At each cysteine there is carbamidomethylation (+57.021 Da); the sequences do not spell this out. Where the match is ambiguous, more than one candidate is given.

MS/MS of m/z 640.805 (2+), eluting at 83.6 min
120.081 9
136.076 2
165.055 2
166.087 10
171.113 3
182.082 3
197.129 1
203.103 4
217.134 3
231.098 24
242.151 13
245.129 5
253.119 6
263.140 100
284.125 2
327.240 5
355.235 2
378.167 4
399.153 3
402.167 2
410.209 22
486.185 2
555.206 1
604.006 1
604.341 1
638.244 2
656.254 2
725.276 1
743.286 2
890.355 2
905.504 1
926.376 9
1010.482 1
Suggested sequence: LGALPGEDSSTSF
How sure: 90%
Formula: C55H85N13O22; Calculated mass: 1279.5932 Da; Matched intensity: 26%; Measured neutral mass: 1279.595 Da; Residues whose order the peaks leave open: L1-G2, P5-T11
Peaks accounted for:
m/z 120.08: imm(F)
m/z 166.09: y1+
m/z 171.11: b2+
m/z 242.15: b3+
m/z 253.12: y2+
m/z 284.13: internal PGE
m/z 327.24: a4+
m/z 355.24: b4+
m/z 399.15: internal PGED
m/z 486.19: internal PGEDS
m/z 926.38: y9+
m/z 1010.48: b11-H2O+

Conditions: Sample from Homo sapiens. Recorded for this sample: method: Orbitrap Fusion Lumos, chymotrypsin digest, EThcD. The sample was digested using chymotrypsin. Fragmentation = HCD.